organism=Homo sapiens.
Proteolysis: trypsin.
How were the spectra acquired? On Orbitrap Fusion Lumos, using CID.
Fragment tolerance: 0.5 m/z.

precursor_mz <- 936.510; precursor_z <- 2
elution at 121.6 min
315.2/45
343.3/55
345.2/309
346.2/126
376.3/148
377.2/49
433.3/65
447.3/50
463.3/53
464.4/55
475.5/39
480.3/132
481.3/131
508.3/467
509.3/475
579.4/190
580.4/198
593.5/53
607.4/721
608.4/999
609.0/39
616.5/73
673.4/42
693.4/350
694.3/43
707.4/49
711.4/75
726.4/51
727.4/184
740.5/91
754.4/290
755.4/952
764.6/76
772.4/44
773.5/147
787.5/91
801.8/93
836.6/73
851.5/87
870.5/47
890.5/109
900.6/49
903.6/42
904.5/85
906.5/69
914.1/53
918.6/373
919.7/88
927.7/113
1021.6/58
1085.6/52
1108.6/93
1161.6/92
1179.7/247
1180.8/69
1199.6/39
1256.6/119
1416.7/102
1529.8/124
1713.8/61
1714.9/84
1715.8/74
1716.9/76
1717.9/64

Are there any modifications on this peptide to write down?
Yes. To report: a TMT 6/10/11-plex tag on the N-terminus, carbamidomethylation on C3 and a TMT 6/10/11-plex tag on K13.

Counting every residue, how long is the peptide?
13 residues in total.

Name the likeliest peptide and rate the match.
[+229.1629]-ILC[+57.0215]GNFSSAPYGK[+229.1629]
ID confidence: 99%

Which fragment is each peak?
- a1, 315.2
- b1, 343.3
- y1, 376.3
- y1 M+1, 377.2
- y2, 433.3
- y3-NH3, 579.4
- b3, 616.5
- b4, 673.4
- y4, 693.4
- y4 M+1, 694.3
- y5, 764.6
- b5, 787.5
- y6, 851.5
- a6, 906.5
- precursor-H2O^2+, 927.7
- b7, 1021.6
- y8, 1085.6
- b8, 1108.6
- b9-H2O, 1161.6
- b9, 1179.7
- b9 M+1, 1180.8
- y9, 1199.6
- y10, 1256.6
- y11, 1416.7
- y12, 1529.8

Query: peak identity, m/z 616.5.
That's b3 at m/z 616.5, in other words the first 3 residues (ILC), charge 1+.

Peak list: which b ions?
b1, b3, b4, b5, b7, b8 and b9.